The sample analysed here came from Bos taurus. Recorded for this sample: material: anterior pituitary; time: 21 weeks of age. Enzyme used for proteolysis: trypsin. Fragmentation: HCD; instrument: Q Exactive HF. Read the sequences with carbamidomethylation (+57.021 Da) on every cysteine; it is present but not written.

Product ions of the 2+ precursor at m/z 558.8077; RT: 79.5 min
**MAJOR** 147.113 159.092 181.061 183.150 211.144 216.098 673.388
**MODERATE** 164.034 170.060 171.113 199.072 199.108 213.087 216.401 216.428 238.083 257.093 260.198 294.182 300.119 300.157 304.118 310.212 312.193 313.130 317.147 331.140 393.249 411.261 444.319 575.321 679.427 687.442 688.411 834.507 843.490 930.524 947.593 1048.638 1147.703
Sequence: WSGLPSLQTK 0.99
PTMs: none
Theoretical neutral mass: 1115.5975 Da
Matched intensity: 26%
Cleavages seen: 5 of 9
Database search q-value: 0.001
Termini: one end was not made by the enzyme
Explained peaks: 147.113 = y1, 159.092 = imm W, 313.130 = b3-18, 331.140 = b3, 411.261 = int(LPSL), 673.388 = y6, 843.490 = y8, 930.524 = y9